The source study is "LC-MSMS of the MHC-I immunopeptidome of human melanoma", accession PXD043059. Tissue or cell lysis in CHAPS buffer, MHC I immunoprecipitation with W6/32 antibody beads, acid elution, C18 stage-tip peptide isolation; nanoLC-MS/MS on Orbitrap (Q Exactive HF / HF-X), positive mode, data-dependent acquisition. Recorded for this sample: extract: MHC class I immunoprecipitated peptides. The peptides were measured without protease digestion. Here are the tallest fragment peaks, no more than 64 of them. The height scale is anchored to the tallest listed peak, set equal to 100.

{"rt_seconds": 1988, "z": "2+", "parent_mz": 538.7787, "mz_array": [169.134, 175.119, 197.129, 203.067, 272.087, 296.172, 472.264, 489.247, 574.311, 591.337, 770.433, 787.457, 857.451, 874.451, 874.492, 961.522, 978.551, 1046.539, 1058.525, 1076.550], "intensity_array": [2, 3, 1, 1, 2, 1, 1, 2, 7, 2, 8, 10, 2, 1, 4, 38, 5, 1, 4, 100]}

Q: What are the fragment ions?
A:
169.134 internal-PV-CO
175.119 y1
197.129 internal-PV
203.067 b2
272.087 b3-H2O
296.172 y4^2+
472.264 y8-H2O^2+
574.311 y4-NH3
591.337 y4
770.433 y6-NH3
787.457 y6
874.492 y7
961.522 y8
1076.550 precursor

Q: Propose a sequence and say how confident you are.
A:
  DSSPVPRYR, 99%

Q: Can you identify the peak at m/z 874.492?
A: m/z 874.492 is y7: the last 7 residues (SPVPRYR), charge 1+.

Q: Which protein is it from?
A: Inner nuclear membrane protein Man1 (LEMD3, Q9Y2U8), residues 350 to 358.

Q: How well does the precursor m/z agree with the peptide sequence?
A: theoretical_mz=538.7778; error=+1.7 ppm.

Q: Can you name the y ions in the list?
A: y1, y4, y6, y7 and y8.